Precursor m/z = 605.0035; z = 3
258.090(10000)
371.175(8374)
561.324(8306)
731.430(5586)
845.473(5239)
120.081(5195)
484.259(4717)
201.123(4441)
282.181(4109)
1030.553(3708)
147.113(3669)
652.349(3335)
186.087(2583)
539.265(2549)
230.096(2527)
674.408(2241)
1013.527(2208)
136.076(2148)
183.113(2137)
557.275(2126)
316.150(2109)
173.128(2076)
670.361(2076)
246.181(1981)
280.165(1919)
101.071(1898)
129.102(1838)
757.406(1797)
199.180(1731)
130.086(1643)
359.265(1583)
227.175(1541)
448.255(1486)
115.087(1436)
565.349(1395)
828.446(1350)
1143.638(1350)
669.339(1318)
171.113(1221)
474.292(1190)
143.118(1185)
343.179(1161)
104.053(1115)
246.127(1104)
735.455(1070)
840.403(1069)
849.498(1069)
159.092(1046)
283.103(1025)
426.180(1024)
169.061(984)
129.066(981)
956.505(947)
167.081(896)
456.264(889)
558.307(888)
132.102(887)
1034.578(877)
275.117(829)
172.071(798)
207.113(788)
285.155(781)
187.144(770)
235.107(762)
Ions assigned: 101.07 -> imm Q; 129.10 -> y1-H2O; 130.09 -> y1-NH3; 143.12 -> internal LG-CO; 147.11 -> y1; 171.11 -> internal LG; 172.07 -> internal NG; 173.13 -> a2; 183.11 -> b2-H2O; 186.09 -> internal GQ; 199.18 -> internal IL-CO; 201.12 -> b2; 227.18 -> internal IL; 230.10 -> internal PC[Carbamidomethyl]-CO; 246.18 -> y2; 258.09 -> internal PC[Carbamidomethyl]; 282.18 -> b3-H2O; 285.16 -> internal NGI; 316.15 -> internal ISD; 359.27 -> y3; 371.18 -> internal PC[Carbamidomethyl]I; 474.29 -> y4; 484.26 -> internal PC[Carbamidomethyl]IL; 539.27 -> b5-H2O; 557.28 -> b5; 561.32 -> y5; 652.35 -> b6-H2O; 669.34 -> internal PC[Carbamidomethyl]ILGQ; 670.36 -> b6; 674.41 -> y6; 731.43 -> y7; 757.41 -> y14^2; 828.45 -> y8-NH3; 845.47 -> y8; 956.51 -> y9-NH3; 1013.53 -> y10-NH3; 1030.55 -> y10; 1143.64 -> y11
Assignment: LSVPC[Carbamidomethyl]ILGQNGISDLVK, 0.99
Formula: C79H137N21O25S | Explained intensity: 77% | Precursor neutral mass: 1811.989 Da

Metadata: Sample organism: Homo sapiens. Sample details: strain: SH-SY5Y; material: cells; genotype: tetracycline-inducible TrkA expression, induced; treatment: NGF, unstimulated control (SILAC mix); method: Q Exactive, triple SILAC labelling; silac time points: 0, 10, 45 min. Method used for fragmentation: HCD.